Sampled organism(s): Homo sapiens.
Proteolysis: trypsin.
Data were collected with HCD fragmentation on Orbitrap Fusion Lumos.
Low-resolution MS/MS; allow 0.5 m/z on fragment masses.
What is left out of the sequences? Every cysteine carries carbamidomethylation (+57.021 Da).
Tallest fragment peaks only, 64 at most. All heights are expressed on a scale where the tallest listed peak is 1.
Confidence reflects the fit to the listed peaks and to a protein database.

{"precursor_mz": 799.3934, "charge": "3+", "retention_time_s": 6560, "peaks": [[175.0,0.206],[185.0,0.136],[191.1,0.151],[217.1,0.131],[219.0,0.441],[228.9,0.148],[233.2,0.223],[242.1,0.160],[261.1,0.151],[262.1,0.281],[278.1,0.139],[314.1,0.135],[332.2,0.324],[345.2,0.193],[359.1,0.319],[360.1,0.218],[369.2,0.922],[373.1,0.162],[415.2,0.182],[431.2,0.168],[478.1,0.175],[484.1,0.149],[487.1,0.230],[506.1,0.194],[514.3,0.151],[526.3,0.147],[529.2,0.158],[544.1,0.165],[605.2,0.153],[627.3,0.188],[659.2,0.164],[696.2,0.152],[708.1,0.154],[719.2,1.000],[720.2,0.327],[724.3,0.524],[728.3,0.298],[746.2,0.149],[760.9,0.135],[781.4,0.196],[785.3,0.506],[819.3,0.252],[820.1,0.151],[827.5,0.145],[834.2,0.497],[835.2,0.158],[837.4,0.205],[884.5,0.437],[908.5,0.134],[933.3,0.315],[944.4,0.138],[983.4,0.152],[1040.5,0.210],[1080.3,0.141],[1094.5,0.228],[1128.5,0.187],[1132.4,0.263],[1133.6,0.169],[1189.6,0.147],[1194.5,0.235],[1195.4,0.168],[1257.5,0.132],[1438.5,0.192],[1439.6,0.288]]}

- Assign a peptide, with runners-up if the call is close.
  SMIVSLDVLPFNFVDPNMDSR (prob. 99%)

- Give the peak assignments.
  {"y1": 175.0, "b2": 219.0, "y2": 262.1, "b3-H2O": 314.1, "b3": 332.2, "y3-H2O": 359.1, "b4": 431.2, "y5-NH3": 605.2, "y6": 719.2, "y6 isotope": 720.2, "b7-H2O": 728.3, "b7": 746.2, "y7": 834.2, "y7 isotope": 835.2, "y8": 933.3, "y17²⁺": 983.4, "y9": 1080.3, "y10": 1194.5, "y10 isotope": 1195.4, "y12": 1438.5}

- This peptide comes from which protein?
  Isoform 6 of Titin (TTN, Q8WZ42-6), residues 5342 to 5362.